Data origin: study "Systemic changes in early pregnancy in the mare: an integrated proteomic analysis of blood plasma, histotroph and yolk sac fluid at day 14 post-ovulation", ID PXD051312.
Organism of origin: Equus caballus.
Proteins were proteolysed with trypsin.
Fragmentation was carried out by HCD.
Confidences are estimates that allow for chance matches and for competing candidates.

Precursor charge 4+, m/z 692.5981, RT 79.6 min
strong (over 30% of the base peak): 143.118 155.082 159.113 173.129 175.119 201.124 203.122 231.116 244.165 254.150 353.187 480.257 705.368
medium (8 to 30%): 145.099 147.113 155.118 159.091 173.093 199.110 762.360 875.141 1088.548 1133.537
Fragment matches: 175.119 [y1 +R], 480.257 [y4 +AFS], 705.368 [y6 +PQ], 353.187 [y6²⁺], 1088.548 [y11], 173.093 [b2 +AT], 155.082 [b2-H2O], 254.150 [b3-H2O], 145.099 [a2], 244.165 [a3], 173.129 [int TV-CO], 201.124 [int TV], 203.122 [int VM-CO], 231.116 [int VM], 159.091 [imm W]
Top hit: ATVMVYDDSNKRWLPAGTGPQAFSR (90%)
Mods: none | Elemental formula: C122H187N35O37S | Calculated mass: 2766.3548 Da | Intensity explained: 76% | Bond coverage: 5 of 24 | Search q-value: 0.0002 | Organism: Equus caballus | Neutral mass: 2766.363 Da | Order not fixed by the main ion series: A1-T2, V3-L14, P15-G19, P20-Q21, A22-S24